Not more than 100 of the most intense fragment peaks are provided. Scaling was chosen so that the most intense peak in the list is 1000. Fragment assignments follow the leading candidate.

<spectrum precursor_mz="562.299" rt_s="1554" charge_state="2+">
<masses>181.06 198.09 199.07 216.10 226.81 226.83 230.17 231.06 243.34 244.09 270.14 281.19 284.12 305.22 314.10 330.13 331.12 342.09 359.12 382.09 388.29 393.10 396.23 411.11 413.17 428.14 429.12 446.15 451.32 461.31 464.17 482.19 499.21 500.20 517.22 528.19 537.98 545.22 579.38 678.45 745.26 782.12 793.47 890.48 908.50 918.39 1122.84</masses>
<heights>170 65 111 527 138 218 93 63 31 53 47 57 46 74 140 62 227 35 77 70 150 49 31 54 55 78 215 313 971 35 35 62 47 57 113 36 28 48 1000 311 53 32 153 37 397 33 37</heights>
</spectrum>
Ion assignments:
y1	451.32
y2	579.38
y3	678.45
y4	793.47
y5	908.50
b2	216.10
b3	331.12
b4	446.15
b5	545.22
y5-H2O	890.48
b2-H2O	198.09
b2-NH3	199.07
b3-NH3	314.10
b4-H2O	428.14
b4-NH3	429.12
b5-NH3	528.19
a5	517.22
internal-DD	231.06
internal-QD	244.09
internal-DDV	330.13
internal-QDD	359.12
cleaved tag	305.22
Putative peptide: SQDDVQK(tmtpro) (near certain, 98%)
Elemental formula: C40[13C]7H79N11[15N]2O18
Intensity explained: 75%
Bonds covered: 5 of 6
Order not fixed by the main ion series: S1-Q2

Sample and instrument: Protease for the digest: trypsin. The experiment used Orbitrap Fusion Lumos as its mass spectrometer.